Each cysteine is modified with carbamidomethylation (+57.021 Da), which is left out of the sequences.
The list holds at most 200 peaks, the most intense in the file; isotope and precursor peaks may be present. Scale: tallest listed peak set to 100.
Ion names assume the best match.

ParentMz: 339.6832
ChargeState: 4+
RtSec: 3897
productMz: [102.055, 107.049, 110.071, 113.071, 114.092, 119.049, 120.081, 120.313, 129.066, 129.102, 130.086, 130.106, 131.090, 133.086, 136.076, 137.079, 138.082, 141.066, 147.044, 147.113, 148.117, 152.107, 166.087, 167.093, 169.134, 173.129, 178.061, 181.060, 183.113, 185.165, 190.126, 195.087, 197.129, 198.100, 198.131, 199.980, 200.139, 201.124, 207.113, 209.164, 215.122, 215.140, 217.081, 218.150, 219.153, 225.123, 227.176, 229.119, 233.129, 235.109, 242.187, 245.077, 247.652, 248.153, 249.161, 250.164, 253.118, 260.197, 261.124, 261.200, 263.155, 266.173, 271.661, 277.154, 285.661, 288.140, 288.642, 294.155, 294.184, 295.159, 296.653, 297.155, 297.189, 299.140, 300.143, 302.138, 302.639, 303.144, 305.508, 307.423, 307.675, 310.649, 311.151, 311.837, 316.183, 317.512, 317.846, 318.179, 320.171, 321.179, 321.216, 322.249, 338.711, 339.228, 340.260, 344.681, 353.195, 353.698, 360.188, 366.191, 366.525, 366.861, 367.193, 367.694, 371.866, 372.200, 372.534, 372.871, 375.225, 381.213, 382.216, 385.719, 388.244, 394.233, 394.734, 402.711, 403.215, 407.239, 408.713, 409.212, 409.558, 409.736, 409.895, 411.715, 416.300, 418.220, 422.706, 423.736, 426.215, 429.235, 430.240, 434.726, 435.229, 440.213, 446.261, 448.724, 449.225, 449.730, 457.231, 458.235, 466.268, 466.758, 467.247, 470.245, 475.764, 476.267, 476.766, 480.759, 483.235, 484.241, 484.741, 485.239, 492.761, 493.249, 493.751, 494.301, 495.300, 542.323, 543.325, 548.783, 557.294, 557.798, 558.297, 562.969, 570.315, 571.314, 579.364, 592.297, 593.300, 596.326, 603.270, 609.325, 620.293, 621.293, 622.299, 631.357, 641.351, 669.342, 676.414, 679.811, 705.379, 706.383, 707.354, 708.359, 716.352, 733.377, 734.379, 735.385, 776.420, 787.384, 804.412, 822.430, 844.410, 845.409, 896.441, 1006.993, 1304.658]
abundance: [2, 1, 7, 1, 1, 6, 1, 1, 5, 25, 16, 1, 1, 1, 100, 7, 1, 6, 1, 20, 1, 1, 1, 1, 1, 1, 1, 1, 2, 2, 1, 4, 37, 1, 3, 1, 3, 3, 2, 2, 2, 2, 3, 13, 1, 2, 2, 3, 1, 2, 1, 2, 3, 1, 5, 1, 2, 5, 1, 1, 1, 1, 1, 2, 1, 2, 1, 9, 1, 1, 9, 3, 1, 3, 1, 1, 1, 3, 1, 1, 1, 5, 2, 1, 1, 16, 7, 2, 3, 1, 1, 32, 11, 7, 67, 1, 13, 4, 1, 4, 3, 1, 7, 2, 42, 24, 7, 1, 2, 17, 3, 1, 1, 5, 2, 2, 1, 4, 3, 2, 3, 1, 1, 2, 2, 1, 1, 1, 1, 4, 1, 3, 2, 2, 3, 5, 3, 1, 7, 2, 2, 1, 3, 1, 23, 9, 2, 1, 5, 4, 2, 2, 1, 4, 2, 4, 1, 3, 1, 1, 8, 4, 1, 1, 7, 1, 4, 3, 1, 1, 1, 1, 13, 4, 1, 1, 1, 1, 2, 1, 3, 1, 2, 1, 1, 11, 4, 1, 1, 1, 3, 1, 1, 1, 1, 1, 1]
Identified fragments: 147.113 -> y1 +K; 218.150 -> y2 +A; 381.213 -> y3 +Y; 494.301 -> y4 +I; 247.652 -> y4^2; 631.357 -> y5 +H; 316.183 -> y5^2; 394.233 -> y6^2 +R; 263.155 -> y6^3; 475.764 -> y7^2 +Y; 317.512 -> y7^3; 557.294 -> y8^2 +Y; 371.866 -> y8^3; 409.558 -> y9^3 +L; 307.423 -> y9^4; 129.102 -> y1-H2O; 130.086 -> y1-NH3; 200.139 -> y2-H2O; 201.124 -> y2-NH3; 385.719 -> y6-NH3^2; 467.247 -> y7-NH3^2; 548.783 -> y8-NH3^2; 225.123 -> b2-H2O; 707.354 -> b5-H2O; 844.410 -> b6-H2O; 422.706 -> b6-H2O^2; 102.055 -> a1; 215.140 -> a2; 207.113 -> internal-YA-CO; 235.109 -> internal-YA; 249.161 -> internal-LY-CO; 277.154 -> internal-LY; 320.171 -> internal-YR; 457.231 -> internal-YRH; 483.235 -> internal-YYR; 570.315 -> internal-YRHI; 620.293 -> internal-YYRH; 110.071 -> imm(H); 136.076 -> imm(Y); 130.106 -> y1-H2O 13C; 131.090 -> y1-NH3 13C; 137.079 -> imm(Y) 13C; 138.082 -> imm(Y) 13C2; 148.117 -> y1 13C; 219.153 -> y2 13C; 248.153 -> y4^2 13C; 250.164 -> internal-LY-CO 13C; 307.675 -> y9^4 13C; 317.846 -> y7^3 13C; 318.179 -> y7^3 13C2; 372.200 -> y8^3 13C; 372.534 -> y8^3 13C2; 372.871 -> y8^3 13C3; 382.216 -> y3 13C; 394.734 -> y6^2 13C; 409.895 -> y9^3 13C; 458.235 -> internal-YRH 13C; 476.267 -> y7^2 13C; 476.766 -> y7^2 13C2; 495.300 -> y4 13C; 557.798 -> y8^2 13C; 558.297 -> y8^2 13C2; 571.314 -> internal-YRHI 13C; 621.293 -> internal-YYRH 13C; 622.299 -> internal-YYRH 13C2; 708.359 -> b5-H2O 13C; 845.409 -> b6-H2O 13C
Call: ELYYRHIYAK
Estimated confidence: near certain
Close rivals: nothing close
PTMs: none; Elemental formula: C65H94N16O16; Precursor error: +0.2 ppm; Protein: Eukaryotic translation initiation factor 3 subunit L (EIF3L, Q9Y262); Location: 134-143; Residues the ladder does not order: none

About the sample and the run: Origin (species): Homo sapiens. Experimental condition: method: Q Exactive, LC-MS/MS. Protease: trypsin. Note that fragmentation was by HCD.